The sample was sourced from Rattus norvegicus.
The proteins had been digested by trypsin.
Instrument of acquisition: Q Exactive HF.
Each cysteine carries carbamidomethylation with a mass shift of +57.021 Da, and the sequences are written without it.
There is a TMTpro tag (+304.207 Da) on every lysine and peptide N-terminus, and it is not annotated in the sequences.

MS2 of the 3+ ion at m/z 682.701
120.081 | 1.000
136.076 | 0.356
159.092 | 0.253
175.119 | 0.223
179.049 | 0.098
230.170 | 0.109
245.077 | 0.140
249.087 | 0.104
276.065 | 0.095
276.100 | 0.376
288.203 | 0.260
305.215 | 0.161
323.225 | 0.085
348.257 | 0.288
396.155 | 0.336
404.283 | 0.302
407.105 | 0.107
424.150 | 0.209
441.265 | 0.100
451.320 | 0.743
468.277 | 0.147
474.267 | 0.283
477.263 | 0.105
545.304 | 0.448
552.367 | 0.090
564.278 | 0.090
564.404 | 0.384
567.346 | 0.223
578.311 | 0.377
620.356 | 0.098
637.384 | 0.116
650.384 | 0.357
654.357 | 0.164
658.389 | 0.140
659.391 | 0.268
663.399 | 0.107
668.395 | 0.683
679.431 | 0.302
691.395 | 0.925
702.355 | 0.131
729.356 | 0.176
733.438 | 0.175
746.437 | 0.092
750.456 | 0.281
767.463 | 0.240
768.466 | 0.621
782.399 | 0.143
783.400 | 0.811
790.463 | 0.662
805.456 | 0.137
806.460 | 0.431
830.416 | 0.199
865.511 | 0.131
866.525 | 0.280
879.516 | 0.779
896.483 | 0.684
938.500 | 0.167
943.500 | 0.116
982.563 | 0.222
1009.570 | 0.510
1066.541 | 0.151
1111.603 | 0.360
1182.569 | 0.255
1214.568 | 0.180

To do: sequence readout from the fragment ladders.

The neutral mass calculated from the precursor m/z 682.701 and charge 3+ is 2045.081 Da.

The y series goes from the C-terminus, and its starting value is water plus a proton (19.018):
y1 175.119: +156.101 = R
y2 288.203: +113.084 = L/I
y 474.267: +186.064 = a gap that could be W, or A + D, or E + G
y 545.304: +71.037 = A
y 658.389: +113.085 = L/I
y 805.456: +147.067 = F
MH+ - last y ion: 1240.63 = an unresolved gap

b series (read from the N-terminus; start 1.007, a proton):
b1 404.283: +403.276 = V with the terminal +304.21
b2 567.346: +163.063 = Y
b3 668.395: +101.049 = T
b4 767.463: +99.068 = V
b5 866.525: +99.062 = V

Across the two ladders, b 866.525 to the complement of y 805.456: 375.11 = an unresolved gap

That gives VYTVV{375.11}FLA{186.064}LR; these steps do not settle the rest. Mass does not tell L from I, so L stands for either.

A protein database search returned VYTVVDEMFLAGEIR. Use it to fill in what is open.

The gap of 375.11 is DEM, calculated 375.110.
The gap of 186.064 is GE, calculated 186.064.
The peptide's calculated mass is 2045.083 Da.

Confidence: secure
What each peak is:
120.08 immonium F
668.40 b(3)
545.30 y(5)
650.38 b(3)-H2O
136.08 immonium Y
404.28 b(1)
474.27 y(4)
866.53 b(5)
288.20 y(2)
767.46 b(4)
175.12 y(1)
567.35 b(2)
305.22 whole tag
658.39 y(6)
805.46 y(7)
Probably co-isolated: GDTLVLGDMDGNLNFWDLK, charge 4, m/z 683.61; its peaks: y(1) 451.32, b(2) 477.26, y(2) 564.40, b(3) 578.31, y(3) 679.43, b(4) 691.40, b(5) 790.46, y(4) 865.51